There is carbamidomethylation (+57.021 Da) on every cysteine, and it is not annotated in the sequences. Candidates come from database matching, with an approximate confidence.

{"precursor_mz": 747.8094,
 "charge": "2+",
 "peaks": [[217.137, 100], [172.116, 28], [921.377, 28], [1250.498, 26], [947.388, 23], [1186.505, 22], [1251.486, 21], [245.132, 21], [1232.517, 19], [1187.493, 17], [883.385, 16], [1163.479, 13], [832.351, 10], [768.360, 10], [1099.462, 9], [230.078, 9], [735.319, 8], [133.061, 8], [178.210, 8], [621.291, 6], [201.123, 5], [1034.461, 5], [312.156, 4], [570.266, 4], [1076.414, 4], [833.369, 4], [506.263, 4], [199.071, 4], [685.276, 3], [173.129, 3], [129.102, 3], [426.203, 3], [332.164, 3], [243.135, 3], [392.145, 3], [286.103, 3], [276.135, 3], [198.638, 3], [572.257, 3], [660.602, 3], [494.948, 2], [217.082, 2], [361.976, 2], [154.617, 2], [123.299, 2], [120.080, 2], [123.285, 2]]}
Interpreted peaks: 570.266 -> y4+, 685.276 -> y5+, 832.351 -> y6+, 947.388 -> y7+, 1076.414 -> y8+, 1163.479 -> y9+, 1250.498 -> y10+, 245.132 -> b2+, 332.164 -> b3+, 129.102 -> y1-H2O+, 506.263 -> y4-CH4SO+, 621.291 -> y5-CH4SO+, 768.360 -> y6-CH4SO+, 883.385 -> y7-CH4SO+, 1099.462 -> y9-CH4SO+, 217.137 -> a2+, 173.129 -> internal IS-CO, 199.071 -> internal SE-H2O, 201.123 -> internal IS, 217.082 -> internal SE, 392.145 -> internal EN[+0.9840]F, 120.080 -> imm. F
Best candidate: MISSEN[+0.9840]FDEFM[+15.9949]K
P(correct): 0.99
Competing matches: none
Mods: deamidation on N6 and oxidation on M11 | Molecular formula: C64H95N13O24S2 | Precursor mass error: -0.8 ppm | Explained intensity: 56% | Backbone bonds with an ion: 7 of 11 | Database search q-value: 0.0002 | From protein: Fatty acid-binding protein, muscle (LOC113493519, A0A7E5VGA5) | Organism: Trichoplusia ni

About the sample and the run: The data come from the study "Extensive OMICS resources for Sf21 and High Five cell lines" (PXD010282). Species listed for the study: Spodoptera frugiperda and Trichoplusia ni. Experimental condition: strain: High Five; material: cells; extract: tryptic peptides, high pH reversed-phase prefractionated; method: MaxQuant Andromeda peak list, HCD FTMS. enzyme=trypsin. The peak lists were processed by MaxQuant, which moves fragments of known charge to their 1+ m/z.